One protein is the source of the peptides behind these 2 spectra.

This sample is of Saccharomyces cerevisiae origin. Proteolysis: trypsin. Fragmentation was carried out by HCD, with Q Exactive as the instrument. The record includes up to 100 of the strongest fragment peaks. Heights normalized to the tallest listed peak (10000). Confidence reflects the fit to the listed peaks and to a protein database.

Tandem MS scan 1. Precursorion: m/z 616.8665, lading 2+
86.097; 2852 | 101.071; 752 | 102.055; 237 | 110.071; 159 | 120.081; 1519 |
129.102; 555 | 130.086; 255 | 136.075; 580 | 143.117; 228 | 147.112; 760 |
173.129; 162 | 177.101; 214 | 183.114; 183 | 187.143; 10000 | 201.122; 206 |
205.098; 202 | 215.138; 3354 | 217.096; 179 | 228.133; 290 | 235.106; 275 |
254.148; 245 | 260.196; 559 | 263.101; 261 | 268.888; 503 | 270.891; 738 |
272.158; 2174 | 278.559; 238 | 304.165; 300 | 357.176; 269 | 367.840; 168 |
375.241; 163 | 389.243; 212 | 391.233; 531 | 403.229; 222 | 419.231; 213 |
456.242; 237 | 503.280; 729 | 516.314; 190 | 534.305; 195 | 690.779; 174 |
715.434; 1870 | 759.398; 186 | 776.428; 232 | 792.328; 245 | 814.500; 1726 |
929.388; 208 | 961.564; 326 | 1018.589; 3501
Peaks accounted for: y1 (147.112) | y2 (260.196) | y4 (503.280) | y6 (715.434) | y7 (814.500) | y8 (961.564) | y9 (1018.589) | b2 (215.138) | b3 (272.158) | b4 (419.231) | y1-H2O (129.102) | y1-NH3 (130.086) | b3-H2O (254.148) | a2 (187.143) | a4 (391.233) | internal GF-CO (177.101) | internal GF (205.098) | internal IN (228.133) | internal GFV (304.165) | internal INE (357.176) | internal GFVV (403.229) | internal VINE (456.242) | Imm-L/I (86.097) | Imm-E (102.055) | Imm-F (120.081)
ID: TLGFVVINEIK
Posterior probability: 0.99

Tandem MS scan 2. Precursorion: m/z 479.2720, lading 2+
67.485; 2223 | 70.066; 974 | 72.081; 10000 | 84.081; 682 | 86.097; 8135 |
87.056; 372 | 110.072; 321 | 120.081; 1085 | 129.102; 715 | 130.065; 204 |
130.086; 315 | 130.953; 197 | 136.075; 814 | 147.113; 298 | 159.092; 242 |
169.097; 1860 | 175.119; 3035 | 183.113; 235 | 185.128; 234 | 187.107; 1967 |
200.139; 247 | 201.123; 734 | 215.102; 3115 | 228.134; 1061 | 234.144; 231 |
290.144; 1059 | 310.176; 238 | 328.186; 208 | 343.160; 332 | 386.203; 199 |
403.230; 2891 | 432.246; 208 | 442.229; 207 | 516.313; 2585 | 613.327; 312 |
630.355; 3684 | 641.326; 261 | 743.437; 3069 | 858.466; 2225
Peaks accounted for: y1 (175.119) | y2 (290.144) | y3 (403.230) | y4 (516.313) | y5 (630.355) | y6 (743.437) | y7 (858.466) | b2 (215.102) | b3 (328.186) | b4 (442.229) | y3-NH3 (386.203) | y5-NH3 (613.327) | b3-H2O (310.176) | a2 (187.107) | internal LN-CO (200.139) | internal LN (228.134) | internal DLN (343.160) | Imm-V (72.081) | Imm-L/I (86.097) | Imm-N (87.056)
ID: VDLNILDR
Posterior probability: 0.99

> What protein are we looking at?
Protein SSD1 (SSD1, P24276).

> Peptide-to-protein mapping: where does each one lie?
VDLNILDR (869-876), TLGFVVINEIK (877-887).

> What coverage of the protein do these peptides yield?
2% coverage, from 19 of 1250 residues.